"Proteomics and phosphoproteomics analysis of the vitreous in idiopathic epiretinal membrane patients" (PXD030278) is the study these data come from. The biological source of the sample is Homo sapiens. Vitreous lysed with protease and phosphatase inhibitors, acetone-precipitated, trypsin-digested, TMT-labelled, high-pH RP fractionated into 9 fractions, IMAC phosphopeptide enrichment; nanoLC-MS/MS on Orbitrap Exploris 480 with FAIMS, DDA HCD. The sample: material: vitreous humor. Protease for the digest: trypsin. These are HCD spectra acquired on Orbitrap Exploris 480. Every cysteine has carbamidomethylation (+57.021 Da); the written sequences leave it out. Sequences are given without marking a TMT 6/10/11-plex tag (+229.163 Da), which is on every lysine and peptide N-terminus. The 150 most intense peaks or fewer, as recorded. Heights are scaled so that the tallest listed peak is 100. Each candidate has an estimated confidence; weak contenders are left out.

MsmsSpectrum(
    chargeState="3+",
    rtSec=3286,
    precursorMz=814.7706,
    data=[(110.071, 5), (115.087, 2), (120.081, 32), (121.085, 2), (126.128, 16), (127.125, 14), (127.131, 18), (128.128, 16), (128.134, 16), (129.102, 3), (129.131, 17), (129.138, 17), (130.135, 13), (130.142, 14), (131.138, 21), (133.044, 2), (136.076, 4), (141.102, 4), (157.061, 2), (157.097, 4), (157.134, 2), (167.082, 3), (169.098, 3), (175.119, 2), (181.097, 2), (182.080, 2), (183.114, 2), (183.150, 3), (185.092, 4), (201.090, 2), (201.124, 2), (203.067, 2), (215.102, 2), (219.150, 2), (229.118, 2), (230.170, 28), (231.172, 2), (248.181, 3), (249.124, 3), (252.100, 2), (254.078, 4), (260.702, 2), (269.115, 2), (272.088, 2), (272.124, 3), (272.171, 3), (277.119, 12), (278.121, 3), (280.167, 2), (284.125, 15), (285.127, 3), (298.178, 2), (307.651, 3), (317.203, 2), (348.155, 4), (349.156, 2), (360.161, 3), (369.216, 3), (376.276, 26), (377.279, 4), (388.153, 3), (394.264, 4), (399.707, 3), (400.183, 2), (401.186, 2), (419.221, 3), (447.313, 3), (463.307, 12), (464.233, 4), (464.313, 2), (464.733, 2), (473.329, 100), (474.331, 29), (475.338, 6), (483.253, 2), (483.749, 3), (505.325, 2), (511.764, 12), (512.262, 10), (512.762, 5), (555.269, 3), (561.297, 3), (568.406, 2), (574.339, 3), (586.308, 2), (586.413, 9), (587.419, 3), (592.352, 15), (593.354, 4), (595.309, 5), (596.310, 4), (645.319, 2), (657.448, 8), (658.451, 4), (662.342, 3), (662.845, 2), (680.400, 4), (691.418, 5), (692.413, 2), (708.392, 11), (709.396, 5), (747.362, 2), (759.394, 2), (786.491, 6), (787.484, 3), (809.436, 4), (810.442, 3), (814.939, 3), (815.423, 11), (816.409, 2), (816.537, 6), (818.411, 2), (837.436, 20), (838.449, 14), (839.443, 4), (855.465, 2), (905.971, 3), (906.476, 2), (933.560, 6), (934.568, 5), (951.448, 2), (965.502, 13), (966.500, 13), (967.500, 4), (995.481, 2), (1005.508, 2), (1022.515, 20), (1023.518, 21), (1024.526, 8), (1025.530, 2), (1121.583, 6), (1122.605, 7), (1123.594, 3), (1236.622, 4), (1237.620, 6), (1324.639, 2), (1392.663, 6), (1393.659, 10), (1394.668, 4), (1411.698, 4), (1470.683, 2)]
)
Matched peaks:
* 120.081 = F immonium
* 121.085 = F immonium iso1
* 126.128 = reporter ion
* 127.125 = reporter ion
* 127.131 = reporter ion
* 128.128 = reporter ion
* 128.134 = reporter ion
* 129.102 = internal GV-28
* 129.131 = reporter ion
* 129.138 = reporter ion
* 130.135 = reporter ion
* 130.142 = reporter ion
* 131.138 = reporter ion
* 157.097 = internal GV
* 203.067 = internal DS
* 215.102 = internal VD
* 230.170 = intact tag
* 231.172 = intact tag iso1
* 249.124 = internal FE-28
* 272.124 = internal GVD
* 277.119 = internal FE
* 278.121 = internal FE iso1
* 348.155 = internal FEA
* 349.156 = internal FEA iso1
* 376.276 = y1
* 377.279 = y1 iso1
* 400.183 = internal QGVD
* 473.329 = y2
* 474.331 = y2 iso1
* 475.338 = y2 iso2
* 568.406 = y3-18
* 586.413 = y3
* 587.419 = y3 iso1
* 595.309 = b2
* 596.310 = b2 iso1
* 657.448 = y4
* 658.451 = y4 iso1
* 680.400 = a3
* 708.392 = b3
* 709.396 = b3 iso1
* 786.491 = y5
* 809.436 = a4
* 810.442 = a4 iso1
* 837.436 = b4
* 933.560 = y6
* 934.568 = y6 iso1
* 965.502 = b5
* 966.500 = b5 iso1
* 967.500 = b5 iso2
* 1022.515 = b6
* 1023.518 = b6 iso1
* 1024.526 = b6 iso2
* 1025.530 = b6 iso3
* 1121.583 = b7
* 1392.663 = b10-18
* 1393.659 = b10-17
* 1394.668 = b10-17 iso1
What it could be: {"FW[+31.9898]LEQGVDSSVFEALPK": "good"}
Mods: dioxidation on W2
Error: +0.6 ppm
Matched intensity: 68%
Bond coverage: 12 of 16
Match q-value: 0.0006
Taxon: Homo sapiens
Observed mass: 2441.290 Da